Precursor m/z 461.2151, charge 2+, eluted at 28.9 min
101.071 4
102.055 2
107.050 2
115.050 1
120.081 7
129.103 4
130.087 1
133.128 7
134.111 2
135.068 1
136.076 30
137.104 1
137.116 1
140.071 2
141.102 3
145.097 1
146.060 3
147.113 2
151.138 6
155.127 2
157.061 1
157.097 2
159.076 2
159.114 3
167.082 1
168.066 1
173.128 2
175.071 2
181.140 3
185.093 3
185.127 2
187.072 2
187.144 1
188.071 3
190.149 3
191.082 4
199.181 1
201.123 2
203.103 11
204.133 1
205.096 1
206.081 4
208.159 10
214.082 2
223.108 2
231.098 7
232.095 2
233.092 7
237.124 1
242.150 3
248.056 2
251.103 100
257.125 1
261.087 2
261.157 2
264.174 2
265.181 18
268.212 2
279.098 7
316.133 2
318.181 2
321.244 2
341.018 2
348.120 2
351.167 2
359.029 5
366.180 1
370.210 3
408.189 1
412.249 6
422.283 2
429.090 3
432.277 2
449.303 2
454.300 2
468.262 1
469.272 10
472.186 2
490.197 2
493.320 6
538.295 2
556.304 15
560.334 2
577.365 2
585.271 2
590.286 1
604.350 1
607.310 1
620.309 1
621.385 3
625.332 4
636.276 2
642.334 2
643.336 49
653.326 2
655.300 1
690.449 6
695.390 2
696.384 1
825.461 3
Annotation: y1 +K(+4) 151.138; y2 +G 208.159; y3 +G 265.181; y4 +F 412.249; y5 +G 469.272; y6 +S 556.304; y7 +S 643.336; b2 +DY 279.098; y1-H2O 133.128; y1-NH3 134.111; y2-H2O 190.149; y6-H2O 538.295; b2-H2O 261.087; b3-H2O 348.120; a2 251.103; internal GG 115.050; internal SS-H2O 157.061; internal SS 175.071; internal GF 205.096; internal SSG-H2O 214.082; internal SSG 232.095; imm(F) 120.081; imm(Y) 136.076
Best match: DYSSGFGGK(+4) (near certain, 99%)
Calculated monoisotopic mass: 920.4178 Da
Cleavages seen: 7 of 8
Protein match: Src substrate cortactin (CTTN, Q14247)
Position in protein: 153-161
Organism: Homo sapiens
Observed mass: 920.416 Da
Residues the ladder does not order: D1-Y2

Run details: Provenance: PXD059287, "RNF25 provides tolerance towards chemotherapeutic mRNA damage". Material from Homo sapiens was analysed. The sample: strain: HAP1; material: cells; dose: 5 µM; time: 4 hours; extract: diGly (ubiquitin remnant) peptide enrichment. Proteins were cut into peptides with trypsin. Spectra were recorded on Q Exactive Plus using HCD fragmentation.